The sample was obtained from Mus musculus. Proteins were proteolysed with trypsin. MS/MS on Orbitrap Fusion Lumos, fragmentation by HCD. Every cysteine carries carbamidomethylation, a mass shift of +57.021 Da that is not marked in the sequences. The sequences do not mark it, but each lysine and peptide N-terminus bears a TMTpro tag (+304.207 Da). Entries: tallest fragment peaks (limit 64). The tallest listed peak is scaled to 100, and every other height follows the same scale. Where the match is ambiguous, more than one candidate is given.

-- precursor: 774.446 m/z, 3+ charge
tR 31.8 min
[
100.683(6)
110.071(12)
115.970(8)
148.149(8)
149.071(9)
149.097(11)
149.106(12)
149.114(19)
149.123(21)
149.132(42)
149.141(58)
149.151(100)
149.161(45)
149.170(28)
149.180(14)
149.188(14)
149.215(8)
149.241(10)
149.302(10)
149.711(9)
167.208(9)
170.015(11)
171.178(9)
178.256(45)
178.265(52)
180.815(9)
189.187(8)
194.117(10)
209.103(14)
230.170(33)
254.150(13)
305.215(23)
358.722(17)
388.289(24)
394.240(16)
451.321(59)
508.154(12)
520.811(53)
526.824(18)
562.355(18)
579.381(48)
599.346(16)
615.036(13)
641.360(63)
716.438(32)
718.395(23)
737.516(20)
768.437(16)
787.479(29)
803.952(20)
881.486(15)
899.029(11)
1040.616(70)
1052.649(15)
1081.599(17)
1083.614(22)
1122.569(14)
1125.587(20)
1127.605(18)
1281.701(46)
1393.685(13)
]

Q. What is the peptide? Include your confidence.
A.
  KWEGGDPGVAHQK (99%)

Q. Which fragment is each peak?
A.
451.321,y1
579.381,y2
716.438,y3
358.722,y3++
787.479,y4
394.240,y4++
1040.616,y7
520.811,y7++
737.516,b1
1052.649,b3
526.824,b3++
1281.701,b6
641.360,b6++
718.395,b8++
562.355,y2-NH3
768.437,precursor-H2O+++
254.150,internal PGV
110.071,Imm-H
305.215,tag ion

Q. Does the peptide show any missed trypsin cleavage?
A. 1, C-terminal to K1.